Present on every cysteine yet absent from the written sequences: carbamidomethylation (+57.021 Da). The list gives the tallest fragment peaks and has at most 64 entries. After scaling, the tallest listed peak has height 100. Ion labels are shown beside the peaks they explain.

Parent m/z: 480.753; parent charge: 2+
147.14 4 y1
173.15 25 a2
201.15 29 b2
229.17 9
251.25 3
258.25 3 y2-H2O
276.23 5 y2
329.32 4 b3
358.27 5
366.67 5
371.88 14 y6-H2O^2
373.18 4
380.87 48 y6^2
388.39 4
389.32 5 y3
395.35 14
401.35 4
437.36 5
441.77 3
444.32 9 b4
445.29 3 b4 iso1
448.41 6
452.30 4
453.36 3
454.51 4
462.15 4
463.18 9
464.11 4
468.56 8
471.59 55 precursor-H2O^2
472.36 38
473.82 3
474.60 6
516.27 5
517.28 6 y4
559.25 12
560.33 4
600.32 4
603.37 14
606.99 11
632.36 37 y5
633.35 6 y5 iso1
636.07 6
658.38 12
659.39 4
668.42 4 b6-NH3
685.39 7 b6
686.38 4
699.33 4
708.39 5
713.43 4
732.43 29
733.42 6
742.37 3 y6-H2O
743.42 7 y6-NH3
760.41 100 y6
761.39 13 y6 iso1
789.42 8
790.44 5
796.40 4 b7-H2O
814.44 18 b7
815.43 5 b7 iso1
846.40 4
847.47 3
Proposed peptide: SLQDQLEK, 99%
Modifications: none
Formula: C40H69N11O16
Theoretical neutral mass: 959.4924 Da
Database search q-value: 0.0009
Observed mass: 959.491 Da

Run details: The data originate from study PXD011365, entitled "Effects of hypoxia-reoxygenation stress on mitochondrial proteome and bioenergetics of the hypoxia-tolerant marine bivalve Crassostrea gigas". The material is from Magallana gigas. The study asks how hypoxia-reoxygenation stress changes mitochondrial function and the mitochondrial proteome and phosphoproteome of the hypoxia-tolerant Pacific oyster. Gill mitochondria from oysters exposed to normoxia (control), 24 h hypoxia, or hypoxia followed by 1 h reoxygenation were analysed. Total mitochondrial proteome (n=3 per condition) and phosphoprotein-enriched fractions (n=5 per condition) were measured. The protease here was trypsin. Fragments were measured at unit resolution, so match them within 0.5 m/z.